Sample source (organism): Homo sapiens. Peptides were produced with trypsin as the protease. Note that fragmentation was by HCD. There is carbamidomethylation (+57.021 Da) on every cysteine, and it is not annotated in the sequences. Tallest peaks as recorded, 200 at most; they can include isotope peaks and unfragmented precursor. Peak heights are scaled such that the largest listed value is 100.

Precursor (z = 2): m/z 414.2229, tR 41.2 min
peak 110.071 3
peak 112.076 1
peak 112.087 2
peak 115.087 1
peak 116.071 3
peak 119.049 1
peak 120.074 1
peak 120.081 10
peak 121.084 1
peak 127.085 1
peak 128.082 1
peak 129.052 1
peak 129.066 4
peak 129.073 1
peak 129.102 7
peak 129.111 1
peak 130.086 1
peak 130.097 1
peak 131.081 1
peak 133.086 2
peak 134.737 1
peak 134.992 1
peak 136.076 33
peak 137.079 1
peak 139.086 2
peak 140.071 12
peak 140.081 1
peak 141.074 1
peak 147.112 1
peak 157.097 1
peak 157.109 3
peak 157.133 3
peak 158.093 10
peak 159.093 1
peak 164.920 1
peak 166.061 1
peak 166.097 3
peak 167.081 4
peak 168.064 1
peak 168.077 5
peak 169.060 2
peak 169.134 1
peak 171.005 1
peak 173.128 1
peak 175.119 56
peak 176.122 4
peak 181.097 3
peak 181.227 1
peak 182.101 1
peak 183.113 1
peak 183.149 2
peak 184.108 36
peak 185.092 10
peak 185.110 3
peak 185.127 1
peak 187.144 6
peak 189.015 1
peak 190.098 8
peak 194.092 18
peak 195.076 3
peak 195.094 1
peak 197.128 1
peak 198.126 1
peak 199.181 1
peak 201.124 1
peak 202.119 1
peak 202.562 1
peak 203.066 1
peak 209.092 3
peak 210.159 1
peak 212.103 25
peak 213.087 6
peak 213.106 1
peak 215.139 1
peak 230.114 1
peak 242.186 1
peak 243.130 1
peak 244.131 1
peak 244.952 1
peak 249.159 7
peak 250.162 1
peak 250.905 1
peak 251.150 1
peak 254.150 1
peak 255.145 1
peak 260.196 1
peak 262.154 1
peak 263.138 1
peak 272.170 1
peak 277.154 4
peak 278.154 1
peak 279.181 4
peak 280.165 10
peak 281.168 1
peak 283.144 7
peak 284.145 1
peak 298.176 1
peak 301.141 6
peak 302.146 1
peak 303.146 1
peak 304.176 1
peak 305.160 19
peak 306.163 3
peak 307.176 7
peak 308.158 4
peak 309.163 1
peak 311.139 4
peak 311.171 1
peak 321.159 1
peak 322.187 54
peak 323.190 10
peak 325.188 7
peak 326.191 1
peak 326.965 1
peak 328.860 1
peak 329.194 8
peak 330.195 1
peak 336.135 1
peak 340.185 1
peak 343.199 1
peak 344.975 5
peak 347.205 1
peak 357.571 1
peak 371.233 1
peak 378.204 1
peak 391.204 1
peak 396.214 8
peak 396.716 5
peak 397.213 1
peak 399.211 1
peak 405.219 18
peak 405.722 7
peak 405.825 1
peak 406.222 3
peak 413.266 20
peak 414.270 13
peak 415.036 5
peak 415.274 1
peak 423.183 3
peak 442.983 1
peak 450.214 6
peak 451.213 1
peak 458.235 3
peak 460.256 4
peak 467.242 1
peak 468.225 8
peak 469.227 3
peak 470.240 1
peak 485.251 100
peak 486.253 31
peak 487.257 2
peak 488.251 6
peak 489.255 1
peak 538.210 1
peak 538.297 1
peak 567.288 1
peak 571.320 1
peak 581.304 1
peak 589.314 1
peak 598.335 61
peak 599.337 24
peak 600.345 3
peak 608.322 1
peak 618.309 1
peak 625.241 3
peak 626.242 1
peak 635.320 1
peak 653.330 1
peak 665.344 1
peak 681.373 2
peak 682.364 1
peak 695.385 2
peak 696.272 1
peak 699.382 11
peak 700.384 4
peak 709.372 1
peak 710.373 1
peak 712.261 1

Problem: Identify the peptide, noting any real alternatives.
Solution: QTIYFR
Chance of being right: 99%

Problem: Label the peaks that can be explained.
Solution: 175.119 y1, 322.187 y2, 485.251 y3, 598.335 y4, 699.382 y5, 230.114 b2, 343.199 b3, 653.330 b5, 157.109 y1-H2O, 158.093 y1-NH3, 304.176 y2-H2O, 305.160 y2-NH3, 467.242 y3-H2O, 468.225 y3-NH3, 581.304 y4-NH3, 681.373 y5-H2O, 212.103 b2-H2O, 213.087 b2-NH3, 325.188 b3-H2O, 488.251 b4-H2O, 635.320 b5-H2O, 202.119 a2, 405.219 precursor-H2O^2+, 187.144 int. TI-CO, 197.128 int. TI-H2O, 215.139 int. TI, 249.159 int. IY-CO, 277.154 int. IY, 283.144 int. YF-CO, 311.139 int. YF, 378.204 int. TIY, 112.087 immonium R-NH3, 120.081 immonium F, 136.076 immonium Y, 121.084 immonium F isotope, 137.079 immonium Y isotope, 176.122 y1 isotope, 213.106 b2-H2O isotope, 250.162 int. IY-CO isotope, 278.154 int. IY isotope, 284.145 int. YF-CO isotope, 306.163 y2-NH3 isotope, 323.190 y2 isotope, 326.191 b3-H2O isotope, 405.722 precursor-H2O^2+ isotope, 406.222 precursor-H2O^2+ 2nd isotope, 469.227 y3-NH3 isotope, 486.253 y3 isotope, 487.257 y3 2nd isotope, 489.255 b4-H2O isotope, 599.337 y4 isotope, 600.345 y4 2nd isotope, 700.384 y5 isotope